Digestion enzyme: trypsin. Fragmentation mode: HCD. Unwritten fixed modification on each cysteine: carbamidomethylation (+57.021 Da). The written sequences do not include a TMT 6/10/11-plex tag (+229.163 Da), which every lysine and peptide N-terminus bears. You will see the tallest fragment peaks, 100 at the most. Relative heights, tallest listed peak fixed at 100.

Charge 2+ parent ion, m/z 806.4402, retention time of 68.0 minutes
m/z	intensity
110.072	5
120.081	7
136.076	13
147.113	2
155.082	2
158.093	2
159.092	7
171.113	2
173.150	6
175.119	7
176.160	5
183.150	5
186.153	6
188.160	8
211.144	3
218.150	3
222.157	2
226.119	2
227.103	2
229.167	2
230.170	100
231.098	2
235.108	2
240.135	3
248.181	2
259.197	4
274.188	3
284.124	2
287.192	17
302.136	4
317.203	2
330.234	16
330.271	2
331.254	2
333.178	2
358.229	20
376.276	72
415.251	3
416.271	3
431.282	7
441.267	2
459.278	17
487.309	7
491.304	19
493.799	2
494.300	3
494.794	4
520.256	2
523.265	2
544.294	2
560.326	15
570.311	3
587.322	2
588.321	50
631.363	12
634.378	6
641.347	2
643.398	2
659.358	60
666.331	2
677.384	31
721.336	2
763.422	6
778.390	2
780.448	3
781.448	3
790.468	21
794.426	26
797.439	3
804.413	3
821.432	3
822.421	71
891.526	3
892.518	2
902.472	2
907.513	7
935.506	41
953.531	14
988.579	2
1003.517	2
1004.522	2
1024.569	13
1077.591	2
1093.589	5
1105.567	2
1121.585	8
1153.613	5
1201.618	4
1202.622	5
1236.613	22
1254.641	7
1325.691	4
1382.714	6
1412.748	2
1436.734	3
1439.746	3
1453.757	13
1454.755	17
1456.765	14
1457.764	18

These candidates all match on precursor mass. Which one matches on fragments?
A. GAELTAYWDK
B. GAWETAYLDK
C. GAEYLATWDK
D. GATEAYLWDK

Pick D, GATEAYLWDK. Match counts for b and y ions: 10 for A, 8 for B, 11 for C and 17 for D.

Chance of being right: 0.99
Explained peaks: tag ion at 230.17, y1 at 376.28, b6 at 822.42, b5 at 659.36, b4 at 588.32, b7 at 935.51, y3 at 677.38, a6 at 794.43, b9 at 1236.61, y4 at 790.47, b2 at 358.23, y2 at 491.30, b3 at 459.28, b1 at 287.19, a2 at 330.23, a4 at 560.33, y5 at 953.53, y6 at 1024.57, Y immonium at 136.08, a5 at 631.36, b8 at 1121.59, a7 at 907.51, a3 at 431.28, W immonium at 159.09, a8 at 1093.59, y7 at 1153.61, a1 at 259.20, ATE internal at 302.14, y9 at 1325.69, b6-H2O at 804.41, b4-H2O at 570.31, p-H2O++ at 797.44, ATE-H2O internal at 284.12, b3-H2O at 441.27, AY internal at 235.11, b5-H2O at 641.35, TE internal at 231.10